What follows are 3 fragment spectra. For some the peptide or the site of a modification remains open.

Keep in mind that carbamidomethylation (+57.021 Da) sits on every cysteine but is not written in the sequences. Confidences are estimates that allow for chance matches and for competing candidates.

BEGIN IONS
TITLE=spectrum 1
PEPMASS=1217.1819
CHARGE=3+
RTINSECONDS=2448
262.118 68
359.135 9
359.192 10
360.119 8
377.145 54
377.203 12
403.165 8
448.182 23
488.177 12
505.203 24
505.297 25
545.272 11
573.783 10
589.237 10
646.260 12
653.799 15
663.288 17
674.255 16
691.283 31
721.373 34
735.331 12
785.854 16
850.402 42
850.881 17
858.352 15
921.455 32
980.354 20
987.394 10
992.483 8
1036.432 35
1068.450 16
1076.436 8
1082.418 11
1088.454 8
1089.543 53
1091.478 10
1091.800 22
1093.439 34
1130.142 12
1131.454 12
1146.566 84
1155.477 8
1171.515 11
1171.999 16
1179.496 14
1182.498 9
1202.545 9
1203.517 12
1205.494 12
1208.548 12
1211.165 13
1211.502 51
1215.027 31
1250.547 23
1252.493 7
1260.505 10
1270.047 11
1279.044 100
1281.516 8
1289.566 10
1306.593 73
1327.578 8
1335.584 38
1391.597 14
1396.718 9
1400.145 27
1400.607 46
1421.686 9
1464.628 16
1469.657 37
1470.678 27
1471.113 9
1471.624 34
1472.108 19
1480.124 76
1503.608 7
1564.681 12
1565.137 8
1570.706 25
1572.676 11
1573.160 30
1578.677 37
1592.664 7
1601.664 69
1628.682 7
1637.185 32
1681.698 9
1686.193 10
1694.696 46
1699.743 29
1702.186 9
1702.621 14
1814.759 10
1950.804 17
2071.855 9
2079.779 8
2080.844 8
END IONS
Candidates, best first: {"NFDAGWCEIGASRNPCDETYCGPAAESEKETK": 0.99}
Monoisotopic mass: 3648.5192 Da
Ions assigned: {"262.118": "b2", "359.135": "b3-H2O", "359.192": "y3-H2O", "360.119": "b3-NH3", "377.145": "b3", "377.203": "y3", "403.165": "internal-CEI", "448.182": "b4", "488.177": "b5-NH3", "505.203": "b5", "505.297": "y4", "545.272": "y10(2+)", "573.783": "y11(2+)", "653.799": "y12(2+)", "663.288": "a6", "674.255": "b6-NH3", "691.283": "b6", "721.373": "y6", "735.331": "y13(2+)", "785.854": "y14(2+)", "850.402": "y7", "921.455": "y8", "980.354": "b8", "992.483": "y9", "1036.432": "y18(2+)", "1082.418": "b19-NH3(2+)", "1089.543": "y10", "1091.800": "y29(3+)", "1093.439": "b9", "1130.142": "y30(3+)", "1146.566": "y11", "1171.515": "y20(2+)", "1211.165": "precursor-H2O(3+)", "1211.502": "precursor-NH3(3+)", "1215.027": "y21(2+)", "1250.547": "y22(2+)", "1252.493": "b21(2+)", "1270.047": "y23-H2O(2+)", "1279.044": "y23(2+)", "1289.566": "y12-NH3", "1306.593": "y12", "1335.584": "y24(2+)", "1391.597": "y25-NH3(2+)", "1464.628": "b13", "1469.657": "y13", "1471.113": "y26-H2O(2+)", "1471.624": "y26-NH3(2+)", "1480.124": "y26(2+)", "1570.706": "y14", "1573.160": "y27(2+)", "1578.677": "b14", "1592.664": "y28-H2O(2+)", "1601.664": "y28(2+)", "1637.185": "b29(2+)", "1686.193": "y30-NH3(2+)", "1694.696": "y30(2+)", "1699.743": "y15", "1814.759": "y16", "1950.804": "b17", "2071.855": "y18"}

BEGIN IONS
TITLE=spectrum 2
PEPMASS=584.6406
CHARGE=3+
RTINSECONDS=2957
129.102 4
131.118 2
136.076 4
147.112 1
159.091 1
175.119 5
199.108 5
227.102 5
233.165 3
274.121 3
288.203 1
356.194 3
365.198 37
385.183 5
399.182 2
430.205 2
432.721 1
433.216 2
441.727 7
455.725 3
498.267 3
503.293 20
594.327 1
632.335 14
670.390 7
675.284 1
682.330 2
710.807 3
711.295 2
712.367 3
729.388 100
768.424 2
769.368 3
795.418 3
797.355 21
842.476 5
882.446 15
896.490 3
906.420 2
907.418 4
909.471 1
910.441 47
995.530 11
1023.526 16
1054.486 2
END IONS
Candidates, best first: {"DTGRYGFLLPESQIR": 0.99}
Monoisotopic mass: 1750.9002 Da
Ions assigned: {"136.076": "imm. Y", "175.119": "y1", "199.108": "internal-PE-CO", "227.102": "internal-PE", "288.203": "y2", "356.194": "y6-H2O(2+)", "365.198": "y6(2+)", "399.182": "b7(2+)", "430.205": "b4", "455.725": "b8(2+)", "503.293": "y4", "632.335": "y5", "712.367": "y6-NH3", "729.388": "y6", "768.424": "y13(2+)", "797.355": "b7", "842.476": "y7", "882.446": "a8", "910.441": "b8", "995.530": "a9", "1023.526": "b9"}

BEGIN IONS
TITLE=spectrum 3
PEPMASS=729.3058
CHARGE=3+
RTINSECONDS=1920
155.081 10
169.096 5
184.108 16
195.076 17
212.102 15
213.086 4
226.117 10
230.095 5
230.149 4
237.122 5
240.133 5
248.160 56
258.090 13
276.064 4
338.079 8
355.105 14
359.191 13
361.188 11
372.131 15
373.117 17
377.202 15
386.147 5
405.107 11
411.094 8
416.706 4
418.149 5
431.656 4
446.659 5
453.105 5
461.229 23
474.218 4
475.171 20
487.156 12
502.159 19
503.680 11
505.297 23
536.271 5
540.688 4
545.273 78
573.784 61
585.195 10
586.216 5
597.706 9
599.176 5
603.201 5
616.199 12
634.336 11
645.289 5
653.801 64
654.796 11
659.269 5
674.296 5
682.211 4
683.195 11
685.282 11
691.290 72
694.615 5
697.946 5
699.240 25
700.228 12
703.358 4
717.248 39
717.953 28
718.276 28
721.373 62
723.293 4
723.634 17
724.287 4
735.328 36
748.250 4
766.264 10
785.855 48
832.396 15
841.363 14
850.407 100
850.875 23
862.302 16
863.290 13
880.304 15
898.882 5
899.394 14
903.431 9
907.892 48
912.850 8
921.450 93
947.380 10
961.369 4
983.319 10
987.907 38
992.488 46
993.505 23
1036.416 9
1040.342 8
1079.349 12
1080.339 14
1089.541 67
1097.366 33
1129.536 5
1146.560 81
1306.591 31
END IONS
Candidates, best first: {"NPCDETYCGPAAESEKETK": 0.65, "PNCDETYCGPAAESEKETK": 0.35}
Ions assigned (best match): {"155.081": "internal-GP", "169.096": "internal-PA", "184.108": "a2", "195.076": "b2-NH3", "212.102": "b2", "226.117": "internal-GPA", "230.095": "internal-PC-CO", "230.149": "y2-H2O", "240.133": "internal-PAA", "248.160": "y2", "258.090": "internal-PC", "276.064": "internal-CD", "355.105": "b3-NH3", "359.191": "y3-H2O", "361.188": "y6(2+)", "372.131": "b3", "373.117": "internal-PCD", "377.202": "y3", "386.147": "internal-CGPA", "405.107": "internal-CDE", "416.706": "y7-H2O(2+)", "461.229": "y8(2+)", "474.218": "internal-ESEK", "487.156": "b4", "502.159": "internal-PCDE", "505.297": "y4", "536.271": "y10-H2O(2+)", "545.273": "y10(2+)", "573.784": "y11(2+)", "599.176": "b5-NH3", "616.199": "b5", "634.336": "y5", "645.289": "y12-NH3(2+)", "653.801": "y12(2+)", "691.290": "y18(3+)", "699.240": "b6-H2O", "700.228": "b6-NH3", "703.358": "y6-H2O", "717.248": "b6", "721.373": "y6", "723.293": "precursor-H2O(3+)", "723.634": "precursor-NH3(3+)", "735.328": "y13(2+)", "766.264": "internal-PCDETY", "785.855": "y14(2+)", "832.396": "y7-H2O", "841.363": "y15-H2O(2+)", "850.407": "y7", "862.302": "b7-H2O", "863.290": "b7-NH3", "880.304": "b7", "898.882": "y16-H2O(2+)", "903.431": "y8-H2O", "907.892": "y16(2+)", "921.450": "y8", "961.369": "b17-NH3(2+)", "987.907": "y17(2+)", "992.488": "y9", "1040.342": "b8", "1079.349": "b9-H2O", "1080.339": "b9-NH3", "1089.541": "y10", "1097.366": "b9", "1129.536": "y11-NH3", "1146.560": "y11", "1306.591": "y12"}

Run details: Protein digestion was performed with trypsin.